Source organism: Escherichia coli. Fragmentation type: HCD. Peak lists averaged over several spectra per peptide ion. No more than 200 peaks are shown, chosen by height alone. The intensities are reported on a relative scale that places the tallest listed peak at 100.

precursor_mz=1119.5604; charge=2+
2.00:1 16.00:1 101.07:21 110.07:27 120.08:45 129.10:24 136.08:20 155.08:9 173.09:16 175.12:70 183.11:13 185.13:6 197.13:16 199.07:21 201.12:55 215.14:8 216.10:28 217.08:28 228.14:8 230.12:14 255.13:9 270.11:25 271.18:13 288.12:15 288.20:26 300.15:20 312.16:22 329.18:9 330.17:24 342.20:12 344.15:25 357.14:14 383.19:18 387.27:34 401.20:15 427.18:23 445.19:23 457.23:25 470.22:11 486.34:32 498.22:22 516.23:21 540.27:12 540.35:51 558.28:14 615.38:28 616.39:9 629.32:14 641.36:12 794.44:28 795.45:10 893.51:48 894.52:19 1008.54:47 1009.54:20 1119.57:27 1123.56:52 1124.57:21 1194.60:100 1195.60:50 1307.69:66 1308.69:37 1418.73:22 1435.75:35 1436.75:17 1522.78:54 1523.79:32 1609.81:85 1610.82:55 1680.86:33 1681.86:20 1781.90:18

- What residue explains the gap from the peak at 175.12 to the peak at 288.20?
  Gap 113.08: leucine or isoleucine (L/I), residue mass 113.08.

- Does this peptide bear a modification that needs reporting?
  Yes, the peptide bears oxidation on Y15.

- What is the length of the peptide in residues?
  Its length is 20 residues.

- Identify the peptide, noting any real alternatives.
    LDLDTASSQLADDVY(ox)EVVLR [99%]

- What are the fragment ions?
  y10: 1194.60
y14: 1609.81
y1: 175.12
y11: 1307.69
y14 isotope: 1610.82
a2: 201.12
y13: 1522.78
y9: 1123.56
y10 isotope: 1195.60
y7: 893.51
y8: 1008.54
y11 isotope: 1308.69
y12: 1435.75
y3: 387.27
y15: 1680.86
y4: 486.34
y13 isotope: 1523.79
y5: 615.38
SQ internal: 216.10
y6: 794.44
DT internal: 217.08
parent^2+: 1119.57
y2: 288.20
b4: 457.23
DTA-H2O internal: 270.11
DLD internal: 344.15
LDT internal: 330.17
DLDT internal: 445.19
LDT-H2O internal: 312.16
imm Q: 101.07
y9 isotope: 1124.57
DT-H2O internal: 199.07
y8 isotope: 1009.54
imm Y: 136.08
y15 isotope: 1681.86
LAD internal: 300.15
y7 isotope: 894.52
y16: 1781.90
y12 isotope: 1436.75
TA internal: 173.09
LDTA internal: 401.20
DTA internal: 288.12
b6: 629.32
b5: 558.28
y2-NH3: 271.18
b3: 342.20
b5-H2O: 540.27
y6 isotope: 795.45
y5 isotope: 616.39
TA-H2O internal: 155.08
SQL internal: 329.18
LA internal: 185.13